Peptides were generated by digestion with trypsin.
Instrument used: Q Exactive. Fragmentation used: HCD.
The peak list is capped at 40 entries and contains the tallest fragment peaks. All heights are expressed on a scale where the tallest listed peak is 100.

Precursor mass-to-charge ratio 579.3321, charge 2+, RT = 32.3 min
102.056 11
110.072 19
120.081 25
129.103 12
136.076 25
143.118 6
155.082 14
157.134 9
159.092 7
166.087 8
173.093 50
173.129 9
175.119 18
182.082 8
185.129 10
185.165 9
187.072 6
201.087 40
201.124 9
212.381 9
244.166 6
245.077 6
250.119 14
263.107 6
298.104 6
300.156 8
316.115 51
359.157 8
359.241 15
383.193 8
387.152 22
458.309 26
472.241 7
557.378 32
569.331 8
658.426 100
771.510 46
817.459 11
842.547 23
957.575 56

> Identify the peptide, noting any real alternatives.
AEDALTVVALR 99%

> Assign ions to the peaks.
immonium E (102.056), internal AL-CO (157.134), a2 (173.093), internal TV-CO (173.129), y1 (175.119), internal AL (185.129), internal DA (187.072), b2 (201.087), internal TV (201.124), internal ED (245.077), b3-H2O (298.104), internal DAL (300.156), b3 (316.115), a4 (359.157), y3 (359.241), b4 (387.152), y4 (458.309), y5 (557.378), y6 (658.426), y7 (771.510), y8 (842.547), y9 (957.575)

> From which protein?
IcmL protein (icmL, Q6QFU5), residues 2 to 12; number of other genes with the same peptide: 1.

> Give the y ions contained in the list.
y1, y3, y4, y5, y6, y7, y8 and y9.

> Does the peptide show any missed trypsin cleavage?
Missed sites: 0.

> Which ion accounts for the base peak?
Assignment for m/z 658.426: y6, i.e. the last 6 residues (TVVALR), charge 1+.